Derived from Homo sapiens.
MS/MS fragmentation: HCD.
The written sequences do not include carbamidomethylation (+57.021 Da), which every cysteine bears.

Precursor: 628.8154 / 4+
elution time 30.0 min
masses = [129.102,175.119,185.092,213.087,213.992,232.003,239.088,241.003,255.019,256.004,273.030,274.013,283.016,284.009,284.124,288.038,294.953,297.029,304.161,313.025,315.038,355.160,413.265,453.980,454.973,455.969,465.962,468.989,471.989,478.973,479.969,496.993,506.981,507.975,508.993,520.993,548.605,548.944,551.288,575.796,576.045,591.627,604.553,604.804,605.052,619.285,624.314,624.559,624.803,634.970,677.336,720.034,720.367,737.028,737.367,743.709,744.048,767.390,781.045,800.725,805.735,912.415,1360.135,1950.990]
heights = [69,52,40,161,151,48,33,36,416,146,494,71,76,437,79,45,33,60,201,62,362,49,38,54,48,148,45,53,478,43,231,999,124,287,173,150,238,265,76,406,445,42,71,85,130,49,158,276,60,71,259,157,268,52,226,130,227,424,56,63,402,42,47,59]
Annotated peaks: 175.119: y(1), 185.092: a(2), 213.087: b(2), 284.124: b(3), 304.161: y(2), 355.160: b(4), 548.605: y(13) 3+, 548.944: y(13) 3+ isotope, 551.288: y(9) 2+, 575.796: y(19) 4+, 576.045: y(19) 4+ isotope, 591.627: y(14) 3+, 604.553: y(20) 4+, 604.804: y(20) 4+ isotope, 605.052: y(20) 4+ 2nd isotope, 624.314: precursor-H2O 4+, 624.559: precursor-NH3 4+, 677.336: y(16) 3+, 720.034: y(17) 3+, 720.367: y(17) 3+ isotope, 737.028: b(19) 3+, 743.709: y(18) 3+, 744.048: y(18) 3+ isotope, 767.390: y(19) 3+, 805.735: y(20) 3+, 1950.990: b(17)
Ranking:
1. PDAAKKEEERQEALRQAEEER - 0.99
Mods: none
Formula: C102H170N34O40
Calculated monoisotopic mass: 2511.2314 Da
Organism: Homo sapiens
Order not shown by the fragments: K6-E7, E9-E12, A13-A17